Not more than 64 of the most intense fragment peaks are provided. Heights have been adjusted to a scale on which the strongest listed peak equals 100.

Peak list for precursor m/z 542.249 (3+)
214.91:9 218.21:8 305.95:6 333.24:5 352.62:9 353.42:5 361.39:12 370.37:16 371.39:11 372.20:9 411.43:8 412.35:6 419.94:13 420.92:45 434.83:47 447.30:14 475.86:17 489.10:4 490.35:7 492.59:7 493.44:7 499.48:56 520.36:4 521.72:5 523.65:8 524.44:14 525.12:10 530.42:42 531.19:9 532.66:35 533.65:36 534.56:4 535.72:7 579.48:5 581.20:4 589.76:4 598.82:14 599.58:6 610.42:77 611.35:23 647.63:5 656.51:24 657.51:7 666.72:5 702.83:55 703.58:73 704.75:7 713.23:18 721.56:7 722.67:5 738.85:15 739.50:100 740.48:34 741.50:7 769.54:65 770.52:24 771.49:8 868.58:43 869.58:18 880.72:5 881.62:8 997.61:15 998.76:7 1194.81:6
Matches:
- EALDKDDVEYNGEK: 99%
Mods: none
Calculated monoisotopic mass: 1623.7264 Da
Backbone bonds with an ion: 8 of 13
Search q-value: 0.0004
Order not shown by the fragments: E1-A2, K5-D7, G12-K14
Fragment assignments:
  305.95 y5²⁺
  333.24 y3
  370.37 y6²⁺
  419.94 y7²⁺
  434.83 b8-H2O²⁺
  447.30 y4
  475.86 y12³⁺
  499.48 y13³⁺ or b9-H2O²⁺
  598.82 y10²⁺
  610.42 y5
  611.35 y5 isotope
  656.51 y11²⁺
  713.23 y12²⁺
  739.50 y6
  740.48 y6 isotope
  997.61 b9-H2O
  998.76 b9-H2O isotope

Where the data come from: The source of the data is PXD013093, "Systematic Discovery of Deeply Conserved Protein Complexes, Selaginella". The specimen is from Selaginella moellendorffii. The protease here was trypsin. Mass spectrometer used: Orbitrap Fusion Lumos. The fragment scans are low resolution (about ±0.5 m/z).